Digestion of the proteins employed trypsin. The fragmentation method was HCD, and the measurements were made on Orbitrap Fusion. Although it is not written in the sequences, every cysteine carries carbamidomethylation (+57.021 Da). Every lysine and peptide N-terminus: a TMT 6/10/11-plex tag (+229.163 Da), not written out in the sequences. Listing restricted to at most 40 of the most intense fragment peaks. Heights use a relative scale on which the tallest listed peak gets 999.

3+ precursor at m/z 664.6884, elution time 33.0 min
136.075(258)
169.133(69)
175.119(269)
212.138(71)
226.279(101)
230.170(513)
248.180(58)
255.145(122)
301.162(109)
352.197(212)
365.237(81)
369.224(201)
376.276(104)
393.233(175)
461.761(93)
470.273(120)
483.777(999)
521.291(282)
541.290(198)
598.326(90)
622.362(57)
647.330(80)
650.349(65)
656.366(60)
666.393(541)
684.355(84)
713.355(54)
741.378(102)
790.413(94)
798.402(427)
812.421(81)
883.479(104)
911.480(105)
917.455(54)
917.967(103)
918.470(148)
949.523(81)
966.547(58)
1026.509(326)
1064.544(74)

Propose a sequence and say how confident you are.
YQYGGLN[Deamidated]SGRPVTPPR
Certainty: 99%

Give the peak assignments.
m/z 136.075: imm. Y
m/z 175.119: y1
m/z 230.170: whole tag
m/z 255.145: y2-NH3
m/z 301.162: int SGR
m/z 352.197: y3-NH3
m/z 365.237: a1
m/z 369.224: y3
m/z 393.233: b1
m/z 470.273: y4
m/z 483.777: y9^2+
m/z 521.291: b2
m/z 541.290: y10^2+
m/z 656.366: a3
m/z 666.393: y6
m/z 684.355: b3
m/z 741.378: b4
m/z 798.402: b5
m/z 812.421: b13^2+
m/z 911.480: b6
m/z 949.523: y9-NH3
m/z 966.547: y9
m/z 1026.509: b7
m/z 1064.544: y10-NH3